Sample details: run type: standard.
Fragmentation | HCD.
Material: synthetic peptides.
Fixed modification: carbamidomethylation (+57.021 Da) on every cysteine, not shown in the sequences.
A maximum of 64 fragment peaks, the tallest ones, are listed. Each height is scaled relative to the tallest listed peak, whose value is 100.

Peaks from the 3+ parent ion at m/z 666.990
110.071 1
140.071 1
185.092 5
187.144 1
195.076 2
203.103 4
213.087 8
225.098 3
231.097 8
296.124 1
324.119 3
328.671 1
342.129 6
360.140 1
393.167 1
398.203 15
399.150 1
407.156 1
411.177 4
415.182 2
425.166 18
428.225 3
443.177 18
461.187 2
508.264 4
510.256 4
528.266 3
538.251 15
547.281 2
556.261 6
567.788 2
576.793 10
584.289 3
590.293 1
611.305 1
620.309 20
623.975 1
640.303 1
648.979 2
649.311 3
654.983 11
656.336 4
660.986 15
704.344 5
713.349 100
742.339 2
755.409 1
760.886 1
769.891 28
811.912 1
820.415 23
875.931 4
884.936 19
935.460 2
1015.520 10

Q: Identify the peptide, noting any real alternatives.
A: ETETIWSHPYVVEGSHK (prob. 99%)

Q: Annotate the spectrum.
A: 428.23 = y4; 656.34 = y6 +VE; 328.67 = y6++; 755.41 = y7 +V; 1015.52 = y9 +PY; 508.26 = y9++; 576.79 = y10++ +H; 620.31 = y11++ +S; 713.35 = y12++ +W; 769.89 = y13++ +I; 820.42 = y14++ +T; 547.28 = y14+++; 884.94 = y15++ +E; 590.29 = y15+++; 935.46 = y16++ +T; 623.98 = y16+++; 231.10 = b2 +ET; 360.14 = b3 +E; 461.19 = b4 +T; 567.79 = y10-H2O++; 611.31 = y11-H2O++; 704.34 = y12-H2O++; 760.89 = y13-H2O++; 875.93 = y15-H2O++; 213.09 = b2-H2O; 342.13 = b3-H2O; 443.18 = b4-H2O; 556.26 = b5-H2O; 742.34 = b6-H2O; 203.10 = a2; 660.99 = precursor-H2O+++; 225.10 = internal SH; 393.17 = internal WSH-H2O; 411.18 = internal WSH; 110.07 = immonium H